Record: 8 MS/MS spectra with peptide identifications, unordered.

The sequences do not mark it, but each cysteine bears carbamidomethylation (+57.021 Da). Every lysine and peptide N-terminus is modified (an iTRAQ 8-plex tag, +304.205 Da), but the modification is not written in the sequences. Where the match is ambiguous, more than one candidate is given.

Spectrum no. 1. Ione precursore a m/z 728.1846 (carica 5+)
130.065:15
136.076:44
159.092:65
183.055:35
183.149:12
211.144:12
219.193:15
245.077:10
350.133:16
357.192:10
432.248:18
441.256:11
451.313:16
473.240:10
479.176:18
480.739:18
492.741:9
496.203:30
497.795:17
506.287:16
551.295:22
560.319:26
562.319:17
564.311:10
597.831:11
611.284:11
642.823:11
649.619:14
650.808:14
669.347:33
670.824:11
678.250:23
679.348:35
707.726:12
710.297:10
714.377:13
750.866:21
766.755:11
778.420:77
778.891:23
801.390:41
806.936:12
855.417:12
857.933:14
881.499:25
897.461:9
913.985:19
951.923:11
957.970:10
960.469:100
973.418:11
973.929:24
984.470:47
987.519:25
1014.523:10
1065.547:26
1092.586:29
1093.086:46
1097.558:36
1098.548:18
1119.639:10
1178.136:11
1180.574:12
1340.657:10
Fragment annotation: {"564.311": "y4", "897.461": "y7 +SVM[+15.9949]", "1065.547": "y9 +PA", "1180.574": "y10 +D", "806.936": "y11++ +K", "913.985": "y13++ +DV", "987.519": "y14++ +F", "1092.586": "y16++ +PL", "506.287": "b2 +NS", "669.347": "b3 +Y", "984.470": "b5 +WE", "1097.558": "b6 +L", "1340.657": "b8 +WG", "357.192": "LWG internal", "473.240": "PLFD internal", "136.076": "Y immonium", "159.092": "W immonium", "1093.086": "y16++ isotope"}
Match: NSYWELWGLPLFDVKDPASVM[+15.9949]FELR [confident]
Mass error: -2.2 ppm
Matched intensity: 34%
Backbone bonds with an ion: 13 of 24
Neutral mass: 3635.887 Da
Order not shown by the fragments: N1-S2, W4-E5, W7-G8, P10-L11, D13-V14, P17-A18, S19-M21, F22-R25

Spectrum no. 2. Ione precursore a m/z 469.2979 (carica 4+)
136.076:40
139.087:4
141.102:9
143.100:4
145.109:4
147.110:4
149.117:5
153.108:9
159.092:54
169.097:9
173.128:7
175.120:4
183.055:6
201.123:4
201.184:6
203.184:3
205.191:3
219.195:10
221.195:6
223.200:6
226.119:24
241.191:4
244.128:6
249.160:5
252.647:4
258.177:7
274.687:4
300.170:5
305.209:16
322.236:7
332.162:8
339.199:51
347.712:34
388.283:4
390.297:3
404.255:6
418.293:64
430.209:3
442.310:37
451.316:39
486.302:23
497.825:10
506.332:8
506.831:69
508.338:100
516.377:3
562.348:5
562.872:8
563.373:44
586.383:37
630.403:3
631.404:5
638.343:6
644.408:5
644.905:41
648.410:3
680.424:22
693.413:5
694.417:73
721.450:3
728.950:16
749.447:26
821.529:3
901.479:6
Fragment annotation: {"451.316": "y1 +K", "442.310": "y2++ +K", "506.831": "y3++ +E", "563.373": "y4++ +I", "644.905": "y5++ +Y", "680.424": "y6++ +A", "728.950": "y7++ +P", "486.302": "y7+++", "418.293": "b1 +L", "586.383": "b3 +PA", "749.447": "b4 +Y", "497.825": "y3-H2O++", "390.297": "a1", "721.450": "a4", "141.102": "PA-CO internal", "169.097": "PA internal", "562.348": "EK internal", "136.076": "Y immonium", "305.209": "whole tag"}
Match: LPAYIEKK [probable]
Mass error: -9.6 ppm
Matched intensity: 49%
Backbone bonds with an ion: 7 of 7
Neutral mass: 1873.162 Da
Order not shown by the fragments: none

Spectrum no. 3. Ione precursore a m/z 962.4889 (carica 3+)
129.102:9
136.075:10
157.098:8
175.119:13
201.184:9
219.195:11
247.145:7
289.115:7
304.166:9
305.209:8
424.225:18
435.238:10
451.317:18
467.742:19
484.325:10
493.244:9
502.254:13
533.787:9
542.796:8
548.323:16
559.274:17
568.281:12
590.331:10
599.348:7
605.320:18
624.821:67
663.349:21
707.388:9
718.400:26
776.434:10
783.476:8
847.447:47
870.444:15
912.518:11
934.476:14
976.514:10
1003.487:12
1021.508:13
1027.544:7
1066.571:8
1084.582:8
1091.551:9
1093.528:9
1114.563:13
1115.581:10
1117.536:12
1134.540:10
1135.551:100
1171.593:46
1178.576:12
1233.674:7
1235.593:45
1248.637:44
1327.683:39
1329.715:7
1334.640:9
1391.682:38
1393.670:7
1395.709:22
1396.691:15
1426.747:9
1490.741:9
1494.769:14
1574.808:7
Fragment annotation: {"175.119": "y1 +R", "435.238": "y3 +LM[+15.9949]", "548.323": "y4 +L", "663.349": "y5 +D", "776.434": "y6 +I", "976.514": "y8 +EA", "1178.576": "y10 +SD", "1235.593": "y11 +G", "1391.682": "y13 +GV", "1490.741": "y14 +V", "605.320": "b3 +GNE", "718.400": "b4 +L", "847.447": "b5 +E", "934.476": "b6 +S", "1021.508": "b7 +S", "1135.551": "b8 +N", "1248.637": "b9 +I", "1395.709": "b10 +F", "1494.769": "b11 +V", "484.325": "y4-CH4SO", "599.348": "y5-CH4SO", "783.476": "y7-CH4SO", "912.518": "y8-CH4SO", "1027.544": "y9-CH4SO", "1171.593": "y11-CH4SO", "1327.683": "y13-CH4SO", "1426.747": "y14-CH4SO", "1117.536": "b8-H2O", "129.102": "VG-CO internal", "157.098": "VG internal", "247.145": "FV internal", "289.115": "SSN internal", "304.166": "FVG internal"}
Match: GNELESSNIFVGVGSDEAIDLLM[+15.9949]R [confident]
Mass error: +0.6 ppm
Matched intensity: 63%
Backbone bonds with an ion: 17 of 23
Neutral mass: 2884.445 Da
Order not shown by the fragments: G1-E3, G12-V13, S15-D16, E17-A18, L22-M23

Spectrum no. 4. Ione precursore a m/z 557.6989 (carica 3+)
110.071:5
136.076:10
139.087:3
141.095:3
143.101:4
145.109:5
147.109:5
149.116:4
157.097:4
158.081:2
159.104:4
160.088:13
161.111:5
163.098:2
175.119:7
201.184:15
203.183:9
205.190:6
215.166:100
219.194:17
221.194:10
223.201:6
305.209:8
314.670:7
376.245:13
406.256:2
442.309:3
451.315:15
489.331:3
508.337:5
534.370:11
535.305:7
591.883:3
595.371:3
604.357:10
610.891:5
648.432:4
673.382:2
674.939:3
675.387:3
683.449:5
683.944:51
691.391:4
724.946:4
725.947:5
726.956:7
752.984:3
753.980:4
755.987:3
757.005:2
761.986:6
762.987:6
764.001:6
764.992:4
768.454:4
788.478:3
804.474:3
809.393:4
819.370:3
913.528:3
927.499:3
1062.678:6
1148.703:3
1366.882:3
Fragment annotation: {"451.315": "y1 +K", "442.309": "y2++ +K", "534.370": "y4++ +AL", "591.883": "y5++ +D", "376.245": "b1 +A", "489.331": "b2 +L", "604.357": "b3 +D", "675.387": "b4 +A", "788.478": "b5 +L", "610.891": "b6++ +K", "305.209": "whole tag"}
Match: ALDALKK [confident]
Mass error: -6.6 ppm
Matched intensity: 16%
Backbone bonds with an ion: 6 of 6
Neutral mass: 1670.075 Da
Order not shown by the fragments: none

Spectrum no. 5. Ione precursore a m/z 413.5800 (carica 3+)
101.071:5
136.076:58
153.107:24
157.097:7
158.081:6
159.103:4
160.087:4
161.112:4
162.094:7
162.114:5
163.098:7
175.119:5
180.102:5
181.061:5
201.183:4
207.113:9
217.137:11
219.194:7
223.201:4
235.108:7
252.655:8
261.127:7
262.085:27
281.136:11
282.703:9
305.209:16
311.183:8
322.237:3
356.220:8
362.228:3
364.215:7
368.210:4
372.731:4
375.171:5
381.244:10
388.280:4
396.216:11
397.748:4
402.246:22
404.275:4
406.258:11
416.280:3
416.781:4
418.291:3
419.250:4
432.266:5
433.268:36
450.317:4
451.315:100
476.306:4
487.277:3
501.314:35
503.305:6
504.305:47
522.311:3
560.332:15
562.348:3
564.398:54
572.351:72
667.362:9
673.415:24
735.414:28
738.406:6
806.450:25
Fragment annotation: {"175.119": "y1 +R", "402.246": "y3 +NI", "501.314": "y4 +V", "572.351": "y5 +A", "735.414": "y6 +Y", "368.210": "y6++", "806.450": "y7 +A", "433.268": "b1 +Q", "504.305": "b2 +A", "738.406": "b4 +YA", "487.277": "b2-NH3", "207.113": "AY-CO internal", "235.108": "AY internal", "101.071": "Q immonium", "136.076": "Y immonium"}
Match: QAYAVNIR [probable]
Mass error: +7.7 ppm
Matched intensity: 42%
Backbone bonds with an ion: 6 of 7
Neutral mass: 1237.718 Da
Order not shown by the fragments: N6-I7

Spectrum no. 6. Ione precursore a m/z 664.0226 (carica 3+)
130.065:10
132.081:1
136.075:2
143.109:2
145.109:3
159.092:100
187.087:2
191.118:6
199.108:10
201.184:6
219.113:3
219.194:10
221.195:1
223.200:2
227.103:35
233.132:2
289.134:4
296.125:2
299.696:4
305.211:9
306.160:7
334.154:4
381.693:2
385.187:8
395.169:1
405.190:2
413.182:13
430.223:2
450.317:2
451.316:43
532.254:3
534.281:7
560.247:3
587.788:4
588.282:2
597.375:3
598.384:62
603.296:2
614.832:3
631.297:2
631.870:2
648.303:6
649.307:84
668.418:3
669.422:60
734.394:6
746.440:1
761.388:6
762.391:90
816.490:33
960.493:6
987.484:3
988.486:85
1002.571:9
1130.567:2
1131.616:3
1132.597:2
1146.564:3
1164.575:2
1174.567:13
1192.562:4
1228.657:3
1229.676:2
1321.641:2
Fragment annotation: {"451.316": "y1 +K", "598.384": "y2 +F", "299.696": "y2++", "669.422": "y3 +A", "816.490": "y4 +F", "1002.571": "y5 +W", "1131.616": "y6 +E", "1228.657": "y7 +P", "614.832": "y7++", "534.281": "b3 +GGD", "649.307": "b4 +D", "762.391": "b5 +I", "988.486": "b7 +PE", "1174.567": "b8 +W", "1321.641": "b9 +F", "631.297": "b4-H2O", "734.394": "a5", "960.493": "a7", "1146.564": "a8", "191.118": "FA-CO internal", "199.108": "PE-CO internal", "219.113": "FA internal", "227.103": "PE internal", "306.160": "WF-CO internal", "334.154": "WF internal", "395.169": "PEW-H2O internal", "405.190": "WFA internal", "413.182": "PEW internal", "560.247": "PEWF internal", "159.092": "W immonium", "305.211": "whole tag"}
Match: GGDDIPEWFAFK [confident]
Mass error: +0.1 ppm
Matched intensity: 87%
Backbone bonds with an ion: 9 of 11
Neutral mass: 1989.046 Da
Order not shown by the fragments: G1-D3

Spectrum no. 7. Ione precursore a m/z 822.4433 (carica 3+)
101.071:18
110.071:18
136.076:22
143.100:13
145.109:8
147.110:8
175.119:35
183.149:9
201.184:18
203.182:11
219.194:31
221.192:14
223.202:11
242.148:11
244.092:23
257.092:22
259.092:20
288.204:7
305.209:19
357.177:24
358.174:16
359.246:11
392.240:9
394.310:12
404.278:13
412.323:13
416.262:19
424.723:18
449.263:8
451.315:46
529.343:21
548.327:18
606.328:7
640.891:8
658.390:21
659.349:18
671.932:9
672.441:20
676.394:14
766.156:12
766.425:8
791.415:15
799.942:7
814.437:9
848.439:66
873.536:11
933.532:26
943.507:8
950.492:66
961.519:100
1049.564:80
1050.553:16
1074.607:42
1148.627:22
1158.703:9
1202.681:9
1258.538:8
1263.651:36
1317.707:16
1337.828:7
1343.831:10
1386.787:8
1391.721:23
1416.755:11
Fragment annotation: {"175.119": "y1 +R", "288.204": "y2 +I", "359.246": "y3 +A", "416.262": "y4 +G", "529.343": "y5 +I", "658.390": "y6 +E", "950.492": "y8 +EY", "1049.564": "y9 +V", "1148.627": "y10 +V", "1263.651": "y11 +D", "1391.721": "y12 +Q", "392.240": "b1 +S", "449.263": "b2 +G", "548.327": "b3 +V", "676.394": "b4 +Q", "791.415": "b5 +D", "848.439": "b6 +G", "961.519": "b7 +L", "1074.607": "b8 +L", "1202.681": "b9 +Q", "1317.707": "b10 +D", "1416.755": "b11 +V", "943.507": "b7-H2O", "933.532": "a7", "242.148": "LQ internal", "244.092": "QD internal", "357.177": "LQD internal", "101.071": "Q immonium", "136.076": "Y immonium"}
Match: SGVQDGLLQDVVEYEIGAIR [confident]
Mass error: -1.4 ppm
Matched intensity: 62%
Backbone bonds with an ion: 18 of 19
Neutral mass: 2464.308 Da
Order not shown by the fragments: E13-Y14

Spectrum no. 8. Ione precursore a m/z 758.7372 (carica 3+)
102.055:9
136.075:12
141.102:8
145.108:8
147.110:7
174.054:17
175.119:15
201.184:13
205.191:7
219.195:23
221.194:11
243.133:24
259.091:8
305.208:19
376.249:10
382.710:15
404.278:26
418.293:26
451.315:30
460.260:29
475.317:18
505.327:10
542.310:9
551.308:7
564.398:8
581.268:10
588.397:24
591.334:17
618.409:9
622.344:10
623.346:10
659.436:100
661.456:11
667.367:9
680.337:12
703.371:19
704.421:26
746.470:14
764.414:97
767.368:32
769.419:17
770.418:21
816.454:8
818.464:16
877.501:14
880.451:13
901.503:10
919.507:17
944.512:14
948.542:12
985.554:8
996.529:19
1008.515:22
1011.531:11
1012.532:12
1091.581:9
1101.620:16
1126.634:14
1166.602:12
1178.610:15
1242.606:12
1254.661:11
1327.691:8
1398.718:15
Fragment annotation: {"175.119": "y1 +R", "581.268": "y5", "680.337": "y6 +V", "767.368": "y7 +S", "880.451": "y8 +I", "1008.515": "y10 +GA", "1242.606": "y12 +SF", "591.334": "b3 +SQA", "704.421": "b4 +L", "818.464": "b5 +N", "919.507": "b6 +T", "703.371": "y7-CH4SO", "816.454": "y8-CH4SO", "944.512": "y10-CH4SO", "1091.581": "y11-CH4SO", "1178.610": "y12-CH4SO", "901.503": "b6-H2O", "1101.620": "b8-H2O"}
Match: SQALNTLSFGAISVTM[+15.9949]SAR [confident]
Mass error: -4.2 ppm
Matched intensity: 26%
Backbone bonds with an ion: 11 of 18
Neutral mass: 2273.190 Da
Order not shown by the fragments: S1-A3, S8-F9, G10-A11, T15-A18

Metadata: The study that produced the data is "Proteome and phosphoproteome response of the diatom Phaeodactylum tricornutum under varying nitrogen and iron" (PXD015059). The sample was taken from Phaeodactylum tricornutum. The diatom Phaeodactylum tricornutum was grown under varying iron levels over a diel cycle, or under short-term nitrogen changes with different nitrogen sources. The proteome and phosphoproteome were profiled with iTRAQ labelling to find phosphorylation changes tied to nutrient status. Digest: trypsin. The data come from LTQ Orbitrap Velos.